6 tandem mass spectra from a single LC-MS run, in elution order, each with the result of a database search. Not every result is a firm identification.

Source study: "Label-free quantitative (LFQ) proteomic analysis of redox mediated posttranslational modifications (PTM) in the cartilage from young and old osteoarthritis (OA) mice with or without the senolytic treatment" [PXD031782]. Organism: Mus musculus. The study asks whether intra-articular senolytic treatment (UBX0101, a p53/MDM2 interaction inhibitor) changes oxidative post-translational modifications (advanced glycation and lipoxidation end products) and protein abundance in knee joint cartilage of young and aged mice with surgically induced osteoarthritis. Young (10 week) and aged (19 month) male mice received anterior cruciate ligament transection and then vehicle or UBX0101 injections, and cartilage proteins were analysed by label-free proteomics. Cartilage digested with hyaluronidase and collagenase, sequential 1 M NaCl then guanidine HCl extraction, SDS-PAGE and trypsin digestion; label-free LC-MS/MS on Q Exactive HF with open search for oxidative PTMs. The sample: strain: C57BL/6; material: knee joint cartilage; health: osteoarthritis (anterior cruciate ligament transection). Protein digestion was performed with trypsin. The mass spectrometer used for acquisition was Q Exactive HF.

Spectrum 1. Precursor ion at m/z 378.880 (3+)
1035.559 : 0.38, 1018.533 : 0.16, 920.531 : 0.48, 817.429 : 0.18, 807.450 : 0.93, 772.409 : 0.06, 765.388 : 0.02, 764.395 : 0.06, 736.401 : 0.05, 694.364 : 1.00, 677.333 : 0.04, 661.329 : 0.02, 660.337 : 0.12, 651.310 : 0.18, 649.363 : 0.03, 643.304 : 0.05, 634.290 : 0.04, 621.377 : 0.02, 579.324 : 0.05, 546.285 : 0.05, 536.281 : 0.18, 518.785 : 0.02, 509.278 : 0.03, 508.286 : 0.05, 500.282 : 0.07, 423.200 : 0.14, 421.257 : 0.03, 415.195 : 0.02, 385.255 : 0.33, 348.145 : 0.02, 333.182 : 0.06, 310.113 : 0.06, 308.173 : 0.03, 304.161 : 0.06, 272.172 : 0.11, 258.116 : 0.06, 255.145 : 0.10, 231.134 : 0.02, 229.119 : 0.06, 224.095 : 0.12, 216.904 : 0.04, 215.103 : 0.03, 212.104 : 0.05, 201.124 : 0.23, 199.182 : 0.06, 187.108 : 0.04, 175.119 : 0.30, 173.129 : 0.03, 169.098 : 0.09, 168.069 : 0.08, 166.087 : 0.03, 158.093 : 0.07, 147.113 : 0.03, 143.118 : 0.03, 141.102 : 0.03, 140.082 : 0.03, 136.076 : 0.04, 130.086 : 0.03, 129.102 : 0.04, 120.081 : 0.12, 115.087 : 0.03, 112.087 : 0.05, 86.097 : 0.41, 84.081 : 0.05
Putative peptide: VDLIH(cam)DLPR
Reliability: 75%
Fragment annotation: 694.364 is y_5, 807.450 is y_6, 920.531 is y_7, 86.097 is imm(L/I), 1035.559 is y_8, 385.255 is y_3, 175.119 is y_1, 201.124 is DL-CO internal, 536.281 is DLIH(cam) internal, 1018.533 is y_8-NH3, 423.200 is IH(cam)D internal, 272.172 is y_2, 255.145 is y_2-NH3, 158.093 is y_1-NH3, 500.282 is y_4, 310.113 is H(cam)D internal, 229.119 is DL internal, 112.087 is imm(R-NH3), 187.108 is a_2, 677.333 is y_5-NH3, 509.278 is y_8-H2O^2, 308.173 is IH(cam) internal, 421.257 is LIH(cam) internal, 215.103 is b_2

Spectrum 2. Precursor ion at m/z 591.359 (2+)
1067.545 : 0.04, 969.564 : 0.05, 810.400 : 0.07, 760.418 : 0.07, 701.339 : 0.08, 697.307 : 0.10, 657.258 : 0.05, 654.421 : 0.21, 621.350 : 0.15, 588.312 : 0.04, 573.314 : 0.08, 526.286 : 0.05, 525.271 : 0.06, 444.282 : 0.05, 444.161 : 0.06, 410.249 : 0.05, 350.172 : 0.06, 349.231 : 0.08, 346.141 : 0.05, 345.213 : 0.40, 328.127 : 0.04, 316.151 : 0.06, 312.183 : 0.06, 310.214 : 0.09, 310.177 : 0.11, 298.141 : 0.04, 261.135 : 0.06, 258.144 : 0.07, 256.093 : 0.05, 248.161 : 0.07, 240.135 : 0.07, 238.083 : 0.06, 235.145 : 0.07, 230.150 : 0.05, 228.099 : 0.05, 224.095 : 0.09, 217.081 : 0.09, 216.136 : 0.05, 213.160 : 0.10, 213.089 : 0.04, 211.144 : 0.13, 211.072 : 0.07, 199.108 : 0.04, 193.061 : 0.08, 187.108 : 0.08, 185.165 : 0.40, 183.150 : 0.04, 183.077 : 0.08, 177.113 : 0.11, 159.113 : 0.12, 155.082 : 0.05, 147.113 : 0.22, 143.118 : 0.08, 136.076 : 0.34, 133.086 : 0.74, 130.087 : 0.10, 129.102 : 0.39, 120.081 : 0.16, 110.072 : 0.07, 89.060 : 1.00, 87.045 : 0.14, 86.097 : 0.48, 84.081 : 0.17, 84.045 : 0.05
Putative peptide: LVSEVPLVPTK
Reliability: 99%
Mods: none
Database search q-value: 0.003
Protein match: Titin (Ttn, A2ASS6)
Residues: 31419-31429
Fragment annotation: 86.097 is imm(L/I), 185.165 is a_2, 345.213 is y_3, 129.102 is y_1-H2O, 147.113 is y_1, 654.421 is y_6, 84.081 is imm(K-NH3), 130.087 is y_1-NH3, 213.160 is b_2, 310.214 is VPL internal, 248.161 is y_2, 316.151 is VSE internal, 444.282 is y_4, 969.564 is y_9, 230.150 is y_2-H2O, 84.045 is imm(E-H2O), 298.141 is VSE-H2O internal

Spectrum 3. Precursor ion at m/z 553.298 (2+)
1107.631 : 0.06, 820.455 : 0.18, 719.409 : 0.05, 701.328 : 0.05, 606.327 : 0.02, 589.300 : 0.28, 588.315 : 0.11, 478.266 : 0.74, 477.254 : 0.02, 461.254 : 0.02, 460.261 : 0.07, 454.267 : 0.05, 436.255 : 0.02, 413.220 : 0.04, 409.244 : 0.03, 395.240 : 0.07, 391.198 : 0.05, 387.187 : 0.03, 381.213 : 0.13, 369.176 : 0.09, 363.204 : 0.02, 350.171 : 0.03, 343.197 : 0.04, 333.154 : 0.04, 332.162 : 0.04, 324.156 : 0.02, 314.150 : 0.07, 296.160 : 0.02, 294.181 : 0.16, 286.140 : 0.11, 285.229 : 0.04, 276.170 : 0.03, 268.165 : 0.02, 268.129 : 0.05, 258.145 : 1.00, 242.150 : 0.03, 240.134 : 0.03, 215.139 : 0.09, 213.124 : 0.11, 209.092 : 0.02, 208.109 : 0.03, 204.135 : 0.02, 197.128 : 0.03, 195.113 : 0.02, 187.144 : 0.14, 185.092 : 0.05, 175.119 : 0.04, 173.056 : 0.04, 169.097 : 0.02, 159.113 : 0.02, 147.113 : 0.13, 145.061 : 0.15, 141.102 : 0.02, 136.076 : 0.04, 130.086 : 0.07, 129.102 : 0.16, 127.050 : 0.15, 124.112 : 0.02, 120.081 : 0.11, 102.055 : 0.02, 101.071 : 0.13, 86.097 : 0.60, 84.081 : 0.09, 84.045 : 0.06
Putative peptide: (cam)-DLTIQPSFK
Reliability: 85%
Mods: carbamidomethylation on the N-terminus
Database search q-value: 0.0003
Protein match: Titin (Ttn, A2ASS6)
Residues: 26096-26104
Fragment annotation: 258.145 is a_2, 478.266 is y_4, 86.097 is imm(L/I), 589.300 is y_5-NH3, 820.455 is y_7, 129.102 is y_1-H2O, 294.181 is y_2, 145.061 is a_1, 187.144 is LT-CO internal, 381.213 is y_3, 101.071 is imm(Q), 147.113 is y_1, 120.081 is imm(F), 286.140 is b_2, 588.315 is y_5-H2O, 215.139 is LT internal, 84.081 is imm(K-NH3), 369.176 is b_3-H2O, 460.261 is y_4-H2O, 130.086 is y_1-NH3, 314.150 is PSF-H2O internal, 84.045 is imm(Q-NH3), 268.129 is b_2-H2O, 719.409 is y_6, 185.092 is PS internal, 332.162 is PSF internal, 343.197 is TIQ internal, 173.056 is b_1, 242.150 is IQ internal, 276.170 is y_2-H2O, 387.187 is b_3, 197.128 is LT-H2O internal, 606.327 is y_5, 363.204 is y_3-H2O

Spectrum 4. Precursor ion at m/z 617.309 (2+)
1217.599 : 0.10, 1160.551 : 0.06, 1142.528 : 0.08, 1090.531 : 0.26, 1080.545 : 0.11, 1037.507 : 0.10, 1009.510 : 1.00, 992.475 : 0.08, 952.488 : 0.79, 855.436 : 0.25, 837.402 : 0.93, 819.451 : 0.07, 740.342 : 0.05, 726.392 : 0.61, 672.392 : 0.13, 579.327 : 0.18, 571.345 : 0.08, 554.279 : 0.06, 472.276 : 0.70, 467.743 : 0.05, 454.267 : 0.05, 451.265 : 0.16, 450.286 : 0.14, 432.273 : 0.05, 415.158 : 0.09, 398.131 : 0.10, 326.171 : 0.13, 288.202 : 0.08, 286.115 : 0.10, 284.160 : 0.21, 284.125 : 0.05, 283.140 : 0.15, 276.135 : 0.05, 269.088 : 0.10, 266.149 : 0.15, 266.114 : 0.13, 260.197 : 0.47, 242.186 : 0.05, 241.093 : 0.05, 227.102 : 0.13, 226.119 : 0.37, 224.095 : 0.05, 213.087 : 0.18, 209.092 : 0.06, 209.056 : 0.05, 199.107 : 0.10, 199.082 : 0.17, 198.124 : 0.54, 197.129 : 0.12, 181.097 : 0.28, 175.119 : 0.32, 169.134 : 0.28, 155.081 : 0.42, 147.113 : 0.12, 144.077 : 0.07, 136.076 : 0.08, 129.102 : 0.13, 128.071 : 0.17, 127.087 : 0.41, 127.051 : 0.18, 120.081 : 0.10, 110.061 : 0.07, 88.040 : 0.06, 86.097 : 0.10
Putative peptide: (cam)-NNEFTVPDLK
Reliability: 70%
Fragment annotation: 472.276 is y_4, 260.197 is y_2, 672.392 is y_6, 129.102 is y_1-H2O, 147.113 is y_1, 286.115 is b_2, 120.081 is imm(F), 269.088 is b_2-NH3, 86.097 is imm(L/I), 398.131 is b_3-NH3, 415.158 is b_3, 571.345 is y_5, 144.077 is a_1, 88.040 is imm(D), 454.267 is y_4-H2O, 242.186 is y_2-H2O

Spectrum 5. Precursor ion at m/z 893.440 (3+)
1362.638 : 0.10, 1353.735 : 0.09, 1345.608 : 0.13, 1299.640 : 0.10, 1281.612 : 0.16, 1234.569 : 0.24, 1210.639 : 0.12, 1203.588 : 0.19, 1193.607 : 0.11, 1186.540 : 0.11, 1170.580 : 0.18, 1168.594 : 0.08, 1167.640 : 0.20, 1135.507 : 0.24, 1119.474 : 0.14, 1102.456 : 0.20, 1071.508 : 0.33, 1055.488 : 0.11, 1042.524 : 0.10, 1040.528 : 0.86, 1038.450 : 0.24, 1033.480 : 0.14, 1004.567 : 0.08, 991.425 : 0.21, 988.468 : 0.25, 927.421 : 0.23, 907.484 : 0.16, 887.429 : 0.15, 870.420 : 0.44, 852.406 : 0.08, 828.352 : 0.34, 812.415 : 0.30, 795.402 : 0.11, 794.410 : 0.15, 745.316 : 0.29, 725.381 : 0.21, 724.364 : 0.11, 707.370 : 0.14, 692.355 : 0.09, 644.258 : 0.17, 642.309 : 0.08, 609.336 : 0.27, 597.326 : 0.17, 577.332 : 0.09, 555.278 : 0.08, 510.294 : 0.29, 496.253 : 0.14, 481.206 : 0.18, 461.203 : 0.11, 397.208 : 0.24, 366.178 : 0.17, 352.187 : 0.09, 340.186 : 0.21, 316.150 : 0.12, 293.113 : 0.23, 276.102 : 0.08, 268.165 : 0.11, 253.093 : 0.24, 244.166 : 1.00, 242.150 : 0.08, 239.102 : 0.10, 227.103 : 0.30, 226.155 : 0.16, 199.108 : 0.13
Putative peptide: (cam)-IPELSQSLDYIQVM(ox)TYDLHDPK
Reliability: 75%
Fragment annotation: 244.166 is y_2, 1040.528 is b_9, 1071.508 is y_9-CH4SO, 227.103 is PE internal, 812.415 is b_7, 510.294 is b_4, 609.336 is y_5, 988.468 is y_8, 1234.569 is y_10, 1135.507 is y_9, 253.093 is HD internal, 397.208 is b_3, 340.186 is PEL internal, 725.381 is b_6, 1203.588 is b_10, 481.206 is DLHD internal, 1170.580 is y_10-CH4SO, 366.178 is DLH internal, 597.326 is b_5, 907.484 is b_8-H2O, 226.155 is y_2-H2O, 794.410 is b_7-H2O, 887.429 is y_7, 707.370 is b_6-H2O, 496.253 is y_4, 1345.608 is y_11-NH3, 199.108 is PE-CO internal, 316.150 is SLD internal, 724.364 is y_6, 268.165 is b_2, 1362.638 is y_11, 1299.640 is b_11-NH3, 642.309 is PELSQS internal, 242.150 is IQ internal, 555.278 is PELSQ internal

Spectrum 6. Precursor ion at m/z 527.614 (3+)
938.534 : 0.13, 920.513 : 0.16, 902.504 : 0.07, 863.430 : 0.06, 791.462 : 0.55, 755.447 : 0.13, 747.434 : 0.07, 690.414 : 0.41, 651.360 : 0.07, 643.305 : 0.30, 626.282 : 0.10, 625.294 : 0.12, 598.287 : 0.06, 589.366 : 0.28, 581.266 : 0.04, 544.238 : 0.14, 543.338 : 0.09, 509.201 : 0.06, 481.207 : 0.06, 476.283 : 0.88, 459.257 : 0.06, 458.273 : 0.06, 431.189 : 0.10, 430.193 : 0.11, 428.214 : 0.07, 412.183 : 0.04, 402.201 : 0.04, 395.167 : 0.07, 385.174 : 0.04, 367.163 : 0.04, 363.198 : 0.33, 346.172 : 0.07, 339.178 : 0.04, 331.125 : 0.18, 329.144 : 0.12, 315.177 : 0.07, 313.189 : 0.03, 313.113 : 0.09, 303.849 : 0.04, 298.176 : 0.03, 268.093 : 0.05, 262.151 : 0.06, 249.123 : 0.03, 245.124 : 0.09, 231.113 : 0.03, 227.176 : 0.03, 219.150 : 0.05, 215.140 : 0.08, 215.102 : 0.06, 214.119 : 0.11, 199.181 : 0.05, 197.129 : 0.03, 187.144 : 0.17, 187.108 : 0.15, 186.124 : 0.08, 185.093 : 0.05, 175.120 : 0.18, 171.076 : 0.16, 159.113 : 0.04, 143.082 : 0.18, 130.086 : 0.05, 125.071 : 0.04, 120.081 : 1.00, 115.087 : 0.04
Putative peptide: (cam)-GTDVNVFTTILTSR
Reliability: 70%
Fragment annotation: 120.081 is imm(F), 476.283 is y_4, 791.462 is y_7, 690.414 is y_6, 363.198 is y_3, 643.305 is b_6, 589.366 is y_5, 331.125 is b_3, 175.120 is y_1, 187.144 is TI-CO internal, 920.513 is y_8-H2O, 187.108 is DV-CO internal, 544.238 is b_5, 938.534 is y_8, 329.144 is DVN internal, 625.294 is b_6-H2O, 430.193 is b_4, 214.119 is VN internal, 626.282 is b_6-NH3, 313.113 is b_3-H2O, 245.124 is y_2-NH3, 215.140 is TI internal, 186.124 is VN-CO internal, 428.214 is DVNV internal, 346.172 is y_3-NH3, 215.102 is DV internal, 262.151 is y_2, 458.273 is y_4-H2O, 459.257 is y_4-NH3, 199.181 is IL-CO internal, 402.201 is a_4, 412.183 is b_4-H2O, 227.176 is IL internal, 249.123 is FT internal, 197.129 is TI-H2O internal, 313.189 is VNV internal, 231.113 is FT-H2O internal